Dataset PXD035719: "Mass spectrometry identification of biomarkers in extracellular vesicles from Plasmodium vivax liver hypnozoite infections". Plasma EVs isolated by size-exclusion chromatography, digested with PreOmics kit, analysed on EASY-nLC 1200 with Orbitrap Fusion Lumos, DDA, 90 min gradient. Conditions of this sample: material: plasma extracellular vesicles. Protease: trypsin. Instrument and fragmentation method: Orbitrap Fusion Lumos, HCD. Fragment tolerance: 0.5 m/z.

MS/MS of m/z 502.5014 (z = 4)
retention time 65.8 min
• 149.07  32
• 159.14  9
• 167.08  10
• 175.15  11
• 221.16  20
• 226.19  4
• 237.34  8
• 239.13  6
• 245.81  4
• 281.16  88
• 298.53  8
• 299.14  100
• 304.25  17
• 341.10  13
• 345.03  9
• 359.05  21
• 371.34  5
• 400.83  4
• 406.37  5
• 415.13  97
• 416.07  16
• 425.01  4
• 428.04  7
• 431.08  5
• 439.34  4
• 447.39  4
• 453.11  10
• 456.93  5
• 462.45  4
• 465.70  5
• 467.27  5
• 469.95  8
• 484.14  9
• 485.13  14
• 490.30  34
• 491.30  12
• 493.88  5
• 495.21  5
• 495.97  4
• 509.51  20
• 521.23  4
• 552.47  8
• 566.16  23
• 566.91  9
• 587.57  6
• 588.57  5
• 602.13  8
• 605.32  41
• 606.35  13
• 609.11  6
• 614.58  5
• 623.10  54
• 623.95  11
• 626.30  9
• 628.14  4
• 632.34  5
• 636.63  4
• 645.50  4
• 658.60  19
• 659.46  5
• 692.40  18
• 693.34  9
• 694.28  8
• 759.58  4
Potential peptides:
- LPQQIHHYLNASDWER | 99%
Calculated monoisotopic mass: 2005.9759 Da
Error: +0.3 ppm
Backbone bonds with an ion: 9 of 15
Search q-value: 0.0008
Order taken from the database: L1-Q4, I5-Y8
Labelled peaks: y1 = 175.15; y2 = 304.25; y3 = 490.30; y4 = 605.32; y5 = 692.40; b4 = 467.27; b8++ = 509.51; b9++ = 566.16; b10++ = 623.10; b11++ = 658.60; b13++ = 759.58; Imm-W = 159.14; y3 isotope = 491.30; y4 isotope = 606.35; y5 isotope = 693.34